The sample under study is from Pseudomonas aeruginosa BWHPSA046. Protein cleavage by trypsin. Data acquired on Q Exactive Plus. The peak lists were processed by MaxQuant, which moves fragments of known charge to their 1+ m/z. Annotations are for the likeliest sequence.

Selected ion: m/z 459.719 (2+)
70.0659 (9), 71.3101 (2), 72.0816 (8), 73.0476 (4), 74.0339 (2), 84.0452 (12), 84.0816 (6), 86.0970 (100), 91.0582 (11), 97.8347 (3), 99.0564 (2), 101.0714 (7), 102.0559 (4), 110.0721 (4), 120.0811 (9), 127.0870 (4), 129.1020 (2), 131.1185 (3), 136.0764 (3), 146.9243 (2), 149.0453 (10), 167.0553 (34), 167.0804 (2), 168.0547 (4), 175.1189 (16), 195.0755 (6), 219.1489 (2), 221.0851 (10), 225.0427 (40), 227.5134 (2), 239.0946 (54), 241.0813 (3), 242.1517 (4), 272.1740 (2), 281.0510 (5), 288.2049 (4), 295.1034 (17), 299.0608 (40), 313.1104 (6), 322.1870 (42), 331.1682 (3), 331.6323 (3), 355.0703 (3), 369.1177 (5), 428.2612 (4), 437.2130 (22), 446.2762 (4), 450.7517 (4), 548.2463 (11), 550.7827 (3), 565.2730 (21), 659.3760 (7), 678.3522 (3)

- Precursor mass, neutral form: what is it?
  917.423 Da [(m/z − 1.00728) × 2].

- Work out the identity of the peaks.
  y_1 +R at 175.1189 | y_2 +F at 322.1870 | y_3 +D at 437.2130 | y_4 +Q at 565.2730 | y_5 +L at 678.3522 | b_2 +[Gln->pyro-Glu]-QE at 241.0813 | y_4-NH3 at 548.2463 | y_5-NH3++ at 331.1682 | a_1 at 84.0452 | internal LQ at 242.1517 | imm L/I at 86.0970 | imm Q at 101.0714 | imm E at 102.0559 | imm F at 120.0811

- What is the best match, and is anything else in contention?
  1) [Gln->pyro-Glu]-QELQDFR [99%]

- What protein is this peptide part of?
  Glucose-6-phosphate isomerase (pgi, Q9HV67), residues 24 to 30.

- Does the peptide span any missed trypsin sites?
  None.

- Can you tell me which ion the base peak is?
  The ion at m/z 86.0970 is imm L/I, corresponding to the immonium ion of leucine or isoleucine.